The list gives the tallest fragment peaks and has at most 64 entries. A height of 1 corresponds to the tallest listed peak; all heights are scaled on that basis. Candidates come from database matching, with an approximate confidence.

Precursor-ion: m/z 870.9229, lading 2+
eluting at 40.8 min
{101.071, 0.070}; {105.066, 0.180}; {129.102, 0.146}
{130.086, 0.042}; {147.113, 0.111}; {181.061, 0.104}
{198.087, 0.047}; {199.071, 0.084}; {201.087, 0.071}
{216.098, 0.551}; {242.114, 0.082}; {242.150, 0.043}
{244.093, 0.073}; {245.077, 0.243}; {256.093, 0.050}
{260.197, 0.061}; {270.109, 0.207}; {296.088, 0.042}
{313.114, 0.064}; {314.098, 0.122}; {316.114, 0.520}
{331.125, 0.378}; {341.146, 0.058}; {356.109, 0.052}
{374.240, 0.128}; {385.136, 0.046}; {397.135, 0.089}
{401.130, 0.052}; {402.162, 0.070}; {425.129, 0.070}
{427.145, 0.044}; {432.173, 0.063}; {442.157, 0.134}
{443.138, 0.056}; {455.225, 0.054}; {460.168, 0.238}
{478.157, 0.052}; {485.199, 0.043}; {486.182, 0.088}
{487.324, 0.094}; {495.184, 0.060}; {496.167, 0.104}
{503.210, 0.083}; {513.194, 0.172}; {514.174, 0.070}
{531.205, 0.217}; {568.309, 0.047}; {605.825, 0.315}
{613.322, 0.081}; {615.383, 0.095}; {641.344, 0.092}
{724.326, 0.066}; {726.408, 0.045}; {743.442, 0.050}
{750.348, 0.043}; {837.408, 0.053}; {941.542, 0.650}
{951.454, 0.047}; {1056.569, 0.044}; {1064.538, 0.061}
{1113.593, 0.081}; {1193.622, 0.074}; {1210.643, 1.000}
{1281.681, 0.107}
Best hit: SQDEAPGDPTQQLNLK - 0.99
Modifications: none
Theoretical neutral mass: 1739.8326 Da
Intensity explained: 81%
Bonds covered: 13 of 15
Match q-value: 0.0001
Source protein: Fermitin family homolog 3 (Fermt3, Q8K1B8)
Position in protein: 386-401
Peak identities:
ion	m/z
y1	147.113
y2	260.197
y3	374.240
y4	487.324
y5	615.383
y6	743.442
y8	941.542
y9	1056.569
y10	1113.593
y11	1210.643
y11^2	605.825
y12	1281.681
y12^2	641.344
b2	216.098
b3	331.125
b4	460.168
b5	531.205
y1-H2O	129.102
y1-NH3	130.086
y6-NH3	726.408
y11-NH3	1193.622
b2-H2O	198.087
b2-NH3	199.071
b3-H2O	313.114
b3-NH3	314.098
b4-H2O	442.157
b4-NH3	443.138
b5-H2O	513.194
b5-NH3	514.174
a4	432.173
a5	503.210
internal EA	201.087
internal QL	242.150
internal QD	244.093
internal DE	245.077
internal PGD	270.109
internal DEA	316.114
internal APGD	341.146
internal PTQQ	455.225
internal PTQQL	568.309
immonium Q	101.071

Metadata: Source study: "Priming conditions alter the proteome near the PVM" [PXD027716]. Species: Mus musculus. The sample: strain: T. gondii ME49 expressing GFP and luciferase; material: bone marrow-derived dendritic cells; treatment: Toxoplasma gondii infection; time: 2 h post-infection. Protease for the digest: trypsin. Spectra were recorded on Q Exactive HF using HCD fragmentation.